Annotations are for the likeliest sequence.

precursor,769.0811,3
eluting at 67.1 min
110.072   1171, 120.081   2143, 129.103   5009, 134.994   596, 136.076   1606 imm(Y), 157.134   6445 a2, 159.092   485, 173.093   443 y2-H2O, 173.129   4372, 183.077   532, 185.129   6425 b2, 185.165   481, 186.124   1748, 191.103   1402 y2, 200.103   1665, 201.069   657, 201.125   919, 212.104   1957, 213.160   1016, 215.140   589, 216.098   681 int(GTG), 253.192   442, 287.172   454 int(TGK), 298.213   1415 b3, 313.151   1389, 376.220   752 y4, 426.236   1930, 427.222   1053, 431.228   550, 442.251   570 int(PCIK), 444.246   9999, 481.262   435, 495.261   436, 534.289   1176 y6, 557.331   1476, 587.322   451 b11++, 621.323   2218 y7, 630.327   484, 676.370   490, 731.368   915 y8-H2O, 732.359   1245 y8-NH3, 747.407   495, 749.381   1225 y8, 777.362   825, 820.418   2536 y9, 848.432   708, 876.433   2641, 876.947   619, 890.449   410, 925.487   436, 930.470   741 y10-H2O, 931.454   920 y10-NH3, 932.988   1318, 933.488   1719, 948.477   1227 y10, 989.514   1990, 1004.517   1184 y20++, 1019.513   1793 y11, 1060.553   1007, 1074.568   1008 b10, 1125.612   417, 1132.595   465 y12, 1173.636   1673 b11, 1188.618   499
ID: AILPCIKGYDVIAQAQSGTGKTA (50%); or AIIPCIKGYDVIAQAQSGTGKTA (50%)
I/L variants: identical fragment masses.
Measured neutral mass: 2304.221 Da

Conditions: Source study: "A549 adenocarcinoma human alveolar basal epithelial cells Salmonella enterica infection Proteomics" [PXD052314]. Species in the dataset: Escherichia coli and Homo sapiens. Experimental condition: strain: A549; material: cells. Measurement was carried out with no protease digestion. Precursors were fragmented using HCD; instrument: Orbitrap Exploris 480.